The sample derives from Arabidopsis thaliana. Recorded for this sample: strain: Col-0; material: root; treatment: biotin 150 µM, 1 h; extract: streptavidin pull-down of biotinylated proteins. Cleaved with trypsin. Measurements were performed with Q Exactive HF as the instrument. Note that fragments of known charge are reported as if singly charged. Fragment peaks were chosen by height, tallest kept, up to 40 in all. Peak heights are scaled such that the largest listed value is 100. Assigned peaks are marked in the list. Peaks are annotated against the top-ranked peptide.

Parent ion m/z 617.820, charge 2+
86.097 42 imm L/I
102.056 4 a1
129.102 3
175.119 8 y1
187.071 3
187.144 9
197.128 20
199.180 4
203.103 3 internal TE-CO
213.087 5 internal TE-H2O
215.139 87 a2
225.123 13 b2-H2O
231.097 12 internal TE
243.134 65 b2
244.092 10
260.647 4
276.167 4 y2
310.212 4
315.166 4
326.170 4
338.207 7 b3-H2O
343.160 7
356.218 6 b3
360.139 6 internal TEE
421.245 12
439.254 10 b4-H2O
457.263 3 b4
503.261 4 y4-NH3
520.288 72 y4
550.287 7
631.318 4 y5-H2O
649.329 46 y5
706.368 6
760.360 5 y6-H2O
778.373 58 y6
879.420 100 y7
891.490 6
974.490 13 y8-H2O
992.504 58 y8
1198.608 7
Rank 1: ELLTEEPFTR
Confidence in the match: 0.99
Mods: none | Elemental formula: C55H87N13O19 | Theoretical neutral mass: 1233.6241 Da | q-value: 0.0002